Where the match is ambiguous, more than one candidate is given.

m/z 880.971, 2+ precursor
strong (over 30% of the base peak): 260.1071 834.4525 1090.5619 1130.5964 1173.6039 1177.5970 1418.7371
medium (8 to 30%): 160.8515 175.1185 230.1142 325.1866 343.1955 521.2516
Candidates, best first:
#1 QTLLQSQQTLVQMSR (prob. 99%)
Modified residues: none | Calculated mass: 1759.9251 Da | Intensity explained: 74% | Bonds covered: 7 of 14 | From protein: Probable chemotaxis transducer (PA1608, Q9I3B3) | Residues: 123-137 | Protein's organism: Pseudomonas aeruginosa | Observed mass: 1759.927 Da
Fragment matches:
y10 1177.5970
y12 1418.7371
y9 1090.5619
QM internal 260.1071
y7 834.4525
y4 521.2516
b2 230.1142
b3-H2O 325.1866
y1 175.1185
b3 343.1955

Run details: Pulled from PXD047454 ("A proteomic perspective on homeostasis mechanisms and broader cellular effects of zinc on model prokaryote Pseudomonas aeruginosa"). Taxon: Pseudomonas aeruginosa PAO1. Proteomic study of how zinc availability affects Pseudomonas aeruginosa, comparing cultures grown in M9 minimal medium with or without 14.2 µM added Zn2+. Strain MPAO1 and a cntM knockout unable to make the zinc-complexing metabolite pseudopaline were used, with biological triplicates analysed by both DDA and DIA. The proteins underwent trypsin digestion. The instrument was Q Exactive.